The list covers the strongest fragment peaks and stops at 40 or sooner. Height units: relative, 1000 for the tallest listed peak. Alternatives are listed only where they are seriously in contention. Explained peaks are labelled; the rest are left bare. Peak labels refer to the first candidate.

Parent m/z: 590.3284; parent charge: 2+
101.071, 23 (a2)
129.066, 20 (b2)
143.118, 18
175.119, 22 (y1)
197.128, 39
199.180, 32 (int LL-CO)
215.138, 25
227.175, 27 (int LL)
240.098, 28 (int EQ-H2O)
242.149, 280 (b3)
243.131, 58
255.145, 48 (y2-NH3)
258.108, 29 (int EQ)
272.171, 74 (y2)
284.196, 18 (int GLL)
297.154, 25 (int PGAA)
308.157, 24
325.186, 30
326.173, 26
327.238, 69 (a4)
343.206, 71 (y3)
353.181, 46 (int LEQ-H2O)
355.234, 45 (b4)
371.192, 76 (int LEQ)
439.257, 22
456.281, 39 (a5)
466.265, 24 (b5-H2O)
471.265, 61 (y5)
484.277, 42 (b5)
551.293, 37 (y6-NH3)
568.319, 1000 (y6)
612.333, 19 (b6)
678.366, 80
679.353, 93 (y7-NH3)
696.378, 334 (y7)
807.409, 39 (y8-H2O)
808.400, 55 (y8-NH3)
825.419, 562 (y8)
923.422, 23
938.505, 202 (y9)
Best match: AGLLEQPGAAPR
Confidence: high
Could also be: none in contention
Mods: none | Calculated monoisotopic mass: 1178.6408 Da | Share of listed intensity explained: 91% | Cleavages seen: 9 of 11 | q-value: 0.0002 | Observed mass: 1178.642 Da | Residues the ladder does not order: A1-G2, G8-A9

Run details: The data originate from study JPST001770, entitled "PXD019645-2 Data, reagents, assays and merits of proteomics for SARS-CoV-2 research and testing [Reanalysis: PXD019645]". Digestion enzyme: trypsin. Measurements were performed with Orbitrap Fusion Lumos as the instrument.